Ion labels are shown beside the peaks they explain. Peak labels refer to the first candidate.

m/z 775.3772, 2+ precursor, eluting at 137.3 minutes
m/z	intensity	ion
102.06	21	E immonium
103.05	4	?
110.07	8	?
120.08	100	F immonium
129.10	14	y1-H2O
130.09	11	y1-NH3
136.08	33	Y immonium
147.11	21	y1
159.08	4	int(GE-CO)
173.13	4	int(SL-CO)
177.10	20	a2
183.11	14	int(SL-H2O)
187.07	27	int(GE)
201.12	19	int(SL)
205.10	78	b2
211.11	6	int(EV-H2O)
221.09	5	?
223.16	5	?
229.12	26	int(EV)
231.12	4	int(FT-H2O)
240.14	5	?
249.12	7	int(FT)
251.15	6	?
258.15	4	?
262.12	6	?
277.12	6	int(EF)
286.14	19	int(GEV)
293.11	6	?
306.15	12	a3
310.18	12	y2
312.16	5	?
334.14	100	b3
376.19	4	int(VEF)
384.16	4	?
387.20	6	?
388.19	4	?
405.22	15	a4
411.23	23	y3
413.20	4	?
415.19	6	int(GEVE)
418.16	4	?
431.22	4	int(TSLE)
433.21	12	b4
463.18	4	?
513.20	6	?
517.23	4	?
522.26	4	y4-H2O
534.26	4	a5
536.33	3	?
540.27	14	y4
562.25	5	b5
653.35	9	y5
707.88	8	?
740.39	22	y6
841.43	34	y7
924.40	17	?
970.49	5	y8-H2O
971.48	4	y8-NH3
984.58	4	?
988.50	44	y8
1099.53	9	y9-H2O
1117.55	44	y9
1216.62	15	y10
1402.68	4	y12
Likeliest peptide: FGEVEFTSLETYK 99%
Mods: none | Monoisotopic mass: 1548.7348 Da | Share of listed intensity explained: 87% | Organism: Homo sapiens | Neutral mass: 1548.740 Da

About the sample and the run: Material from Homo sapiens was analysed. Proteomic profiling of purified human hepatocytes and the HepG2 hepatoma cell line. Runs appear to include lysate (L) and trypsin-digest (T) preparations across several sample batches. Sample details: method: Q Exactive, LC-MS/MS. Fragmentation was carried out by HCD.